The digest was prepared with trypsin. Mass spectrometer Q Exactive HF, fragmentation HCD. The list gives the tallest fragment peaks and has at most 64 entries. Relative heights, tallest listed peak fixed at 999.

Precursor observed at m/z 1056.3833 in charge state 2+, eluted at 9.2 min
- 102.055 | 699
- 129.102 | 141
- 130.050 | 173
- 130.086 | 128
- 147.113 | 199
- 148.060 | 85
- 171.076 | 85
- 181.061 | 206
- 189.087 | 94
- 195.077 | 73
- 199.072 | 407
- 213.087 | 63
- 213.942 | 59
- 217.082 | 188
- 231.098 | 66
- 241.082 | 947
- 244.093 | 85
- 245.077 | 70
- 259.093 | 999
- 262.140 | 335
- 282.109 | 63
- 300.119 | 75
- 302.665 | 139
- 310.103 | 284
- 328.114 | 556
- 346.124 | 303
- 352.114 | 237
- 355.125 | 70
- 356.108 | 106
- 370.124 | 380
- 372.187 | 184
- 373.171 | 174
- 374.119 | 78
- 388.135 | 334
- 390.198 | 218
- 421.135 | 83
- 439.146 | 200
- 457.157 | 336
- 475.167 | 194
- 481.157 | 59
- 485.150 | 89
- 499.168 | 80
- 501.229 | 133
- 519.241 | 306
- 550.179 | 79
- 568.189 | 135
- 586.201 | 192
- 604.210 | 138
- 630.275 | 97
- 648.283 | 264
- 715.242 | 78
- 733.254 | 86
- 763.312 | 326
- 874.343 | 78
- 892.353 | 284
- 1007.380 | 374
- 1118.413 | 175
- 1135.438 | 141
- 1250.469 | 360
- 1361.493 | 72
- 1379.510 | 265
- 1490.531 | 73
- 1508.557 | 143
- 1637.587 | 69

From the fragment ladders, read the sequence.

The precursor is at m/z 1056.3833, its charge is 2+, and its neutral mass is 2110.752 Da.

y series | from C-terminus | start H2O + H+ (19.018):
y1 147.113: +128.095 = K
y2 262.140: +115.027 = D
y3 390.198: +128.058 = Q
y4 519.241: +129.043 = E
y5 648.283: +129.042 = E
y6 763.312: +115.029 = D
y7 892.353: +129.041 = E
y8 1007.380: +115.027 = D
y9 1135.438: +128.058 = Q
y10 1250.469: +115.031 = D
y11 1379.510: +129.041 = E
y12 1508.557: +129.047 = E
y13 1637.587: +129.030 = E
Delta (MH+ - last y): 474.17 = a stretch of undetermined residues

b ions in order from the N-terminus, measured from a proton (1.007):
b2 217.082: +216.075 = a gap consistent with C + L/I, or D + T, or E + S
b3 346.124: +129.042 = E
b4 475.167: +129.043 = E
b5 604.210: +129.043 = E
b6 733.254: +129.044 = E

From these steps alone: [gap 216.075]EEEEEDQDEDEEQDK.

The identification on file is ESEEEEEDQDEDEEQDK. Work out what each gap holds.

The gap of 216.075 is ES, calculated 216.075.
Peptide mass: 2110.746 Da (calculated).

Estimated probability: 0.99
Fragment ions: {"147.113": "y1", "262.140": "y2", "390.198": "y3", "519.241": "y4", "648.283": "y5", "763.312": "y6", "892.353": "y7", "1007.380": "y8", "1135.438": "y9", "1250.469": "y10", "1379.510": "y11", "1508.557": "y12", "1637.587": "y13", "217.082": "b2", "346.124": "b3", "475.167": "b4", "604.210": "b5", "733.254": "b6", "129.102": "y1-H2O", "130.086": "y1-NH3", "372.187": "y3-H2O", "373.171": "y3-NH3", "501.229": "y4-H2O", "630.275": "y5-H2O", "874.343": "y7-H2O", "1118.413": "y9-NH3", "1361.493": "y11-H2O", "1490.531": "y12-H2O", "199.072": "b2-H2O", "328.114": "b3-H2O", "457.157": "b4-H2O", "586.201": "b5-H2O", "715.242": "b6-H2O", "102.055": "a1", "189.087": "a2", "231.098": "int EE-CO", "241.082": "int EE-H2O", "244.093": "int DQ", "245.077": "int ED", "259.093": "int EE", "356.108": "int EED-H2O", "370.124": "int EEE-H2O", "374.119": "int EED", "388.135": "int EEE"}